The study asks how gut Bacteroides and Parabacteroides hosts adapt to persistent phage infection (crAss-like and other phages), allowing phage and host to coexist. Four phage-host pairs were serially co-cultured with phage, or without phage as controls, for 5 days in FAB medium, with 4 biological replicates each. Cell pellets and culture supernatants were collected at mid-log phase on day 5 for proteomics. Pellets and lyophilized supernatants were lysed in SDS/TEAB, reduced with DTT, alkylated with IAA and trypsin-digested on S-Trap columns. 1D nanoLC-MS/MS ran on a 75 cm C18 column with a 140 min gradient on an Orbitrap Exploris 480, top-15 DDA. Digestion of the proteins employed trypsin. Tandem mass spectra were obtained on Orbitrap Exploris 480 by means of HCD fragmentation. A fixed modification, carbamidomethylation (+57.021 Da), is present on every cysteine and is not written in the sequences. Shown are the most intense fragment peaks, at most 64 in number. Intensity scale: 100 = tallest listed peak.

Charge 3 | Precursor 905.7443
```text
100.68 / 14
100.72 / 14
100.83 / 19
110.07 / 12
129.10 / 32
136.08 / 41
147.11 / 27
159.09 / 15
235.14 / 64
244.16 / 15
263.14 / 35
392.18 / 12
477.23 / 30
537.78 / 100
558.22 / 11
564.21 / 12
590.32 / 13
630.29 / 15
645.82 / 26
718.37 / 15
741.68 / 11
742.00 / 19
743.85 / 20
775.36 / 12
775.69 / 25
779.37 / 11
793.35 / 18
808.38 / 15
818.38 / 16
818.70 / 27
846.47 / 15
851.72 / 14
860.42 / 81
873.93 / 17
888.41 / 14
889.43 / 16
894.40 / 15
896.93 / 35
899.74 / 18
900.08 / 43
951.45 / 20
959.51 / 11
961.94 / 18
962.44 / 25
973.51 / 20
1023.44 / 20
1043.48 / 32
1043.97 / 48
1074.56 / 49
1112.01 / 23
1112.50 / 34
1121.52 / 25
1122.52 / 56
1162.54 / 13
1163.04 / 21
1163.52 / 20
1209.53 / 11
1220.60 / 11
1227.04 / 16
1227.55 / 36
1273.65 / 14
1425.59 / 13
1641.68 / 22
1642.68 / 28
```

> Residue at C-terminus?
K, lysine.

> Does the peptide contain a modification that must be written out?
No, none to report.

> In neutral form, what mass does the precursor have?
(m/z − 1.00728) × 3 = 2714.211 Da.

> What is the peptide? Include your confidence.
YVETHYTEWTDTDPMKQIGTGDK, probability 0.99

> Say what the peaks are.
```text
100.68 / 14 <?>
100.72 / 14 <?>
100.83 / 19 <?>
110.07 / 12 <immonium H>
129.10 / 32 <y1-H2O>
136.08 / 41 <immonium Y>
147.11 / 27 <y1>
159.09 / 15 <immonium W>
235.14 / 64 <a2>
244.16 / 15 <?>
263.14 / 35 <b2>
392.18 / 12 <b3>
477.23 / 30 <y5>
537.78 / 100 <y10++>
558.22 / 11 <?>
564.21 / 12 <?>
590.32 / 13 <y6>
630.29 / 15 <b5>
645.82 / 26 <y12++>
718.37 / 15 <y7>
741.68 / 11 <?>
742.00 / 19 <?>
743.85 / 20 <?>
775.36 / 12 <y20+++>
775.69 / 25 <y20+++ isotope>
779.37 / 11 <?>
793.35 / 18 <b6>
808.38 / 15 <?>
818.38 / 16 <?>
818.70 / 27 <?>
846.47 / 15 <y8>
851.72 / 14 <?>
860.42 / 81 <?>
873.93 / 17 <?>
888.41 / 14 <?>
889.43 / 16 <?>
894.40 / 15 <b7>
896.93 / 35 <?>
899.74 / 18 <prec-H2O+++>
900.08 / 43 <prec-NH3+++>
951.45 / 20 <?>
959.51 / 11 <?>
961.94 / 18 <y17++>
962.44 / 25 <y17++ isotope>
973.51 / 20 <?>
1023.44 / 20 <b8>
1043.48 / 32 <y18++>
1043.97 / 48 <y18++ isotope>
1074.56 / 49 <y10>
1112.01 / 23 <y19++>
1112.50 / 34 <y19++ isotope>
1121.52 / 25 <?>
1122.52 / 56 <?>
1162.54 / 13 <y20++>
1163.04 / 21 <y20++ isotope>
1163.52 / 20 <?>
1209.53 / 11 <b9>
1220.60 / 11 <?>
1227.04 / 16 <y21++>
1227.55 / 36 <b21++>
1273.65 / 14 <?>
1425.59 / 13 <b11>
1641.68 / 22 <b13>
1642.68 / 28 <b13 isotope>
```